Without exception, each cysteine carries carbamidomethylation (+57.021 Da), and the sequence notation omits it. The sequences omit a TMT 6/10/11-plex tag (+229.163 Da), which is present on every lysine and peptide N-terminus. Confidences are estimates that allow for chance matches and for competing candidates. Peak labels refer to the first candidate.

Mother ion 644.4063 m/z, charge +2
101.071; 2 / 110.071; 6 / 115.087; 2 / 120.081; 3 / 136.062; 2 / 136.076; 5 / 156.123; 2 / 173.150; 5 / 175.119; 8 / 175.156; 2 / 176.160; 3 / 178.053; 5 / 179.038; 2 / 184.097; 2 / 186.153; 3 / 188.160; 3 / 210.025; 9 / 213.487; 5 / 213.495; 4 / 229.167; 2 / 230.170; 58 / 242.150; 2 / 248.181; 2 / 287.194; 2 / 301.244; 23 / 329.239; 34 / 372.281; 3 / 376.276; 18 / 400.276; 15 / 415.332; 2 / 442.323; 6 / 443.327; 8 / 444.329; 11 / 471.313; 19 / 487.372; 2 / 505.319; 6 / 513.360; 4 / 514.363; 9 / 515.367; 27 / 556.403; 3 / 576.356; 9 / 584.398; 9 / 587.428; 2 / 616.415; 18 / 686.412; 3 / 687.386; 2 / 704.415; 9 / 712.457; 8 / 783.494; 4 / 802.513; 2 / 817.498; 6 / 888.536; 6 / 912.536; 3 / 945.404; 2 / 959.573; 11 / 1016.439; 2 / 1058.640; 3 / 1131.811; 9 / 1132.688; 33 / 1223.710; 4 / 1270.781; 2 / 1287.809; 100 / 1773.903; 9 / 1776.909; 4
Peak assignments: Q immonium (101.071), whole tag (230.170), a1 (301.244), b1 (329.239), a2 (372.281), y1 (376.276), b2 (400.276), b3 (471.313), y2 (505.319), a4 (556.403), y3 (576.356), b4 (584.398), y4-NH3 (687.386), y4 (704.415), b5 (712.457), b6 (783.494), y5 (817.498), y6 (888.536), b7 (912.536), y7 (959.573), prec (1287.809)
Putative IDs:
* VAAIQAEK | 99%
Mods: only the fixed ones | Theoretical neutral mass: 1286.7964 Da | Precursor error: +1.3 ppm | Explained intensity: 59% | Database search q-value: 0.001 | Protein: Histone H1.0 (H1-0, P07305) | Specificity: one end was not made by the enzyme

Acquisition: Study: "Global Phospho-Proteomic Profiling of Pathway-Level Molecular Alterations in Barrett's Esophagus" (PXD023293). The sample is from Homo sapiens. The sample: material: esophageal biopsy; multiplexed: Barrett's esophagus, paired adjacent normal and non-Barrett's control biopsies. Protein digestion was performed with trypsin. The experiment used Q Exactive HF-X as its mass spectrometer. Where isotope peaks gave a fragment's charge, it was converted to its singly charged m/z.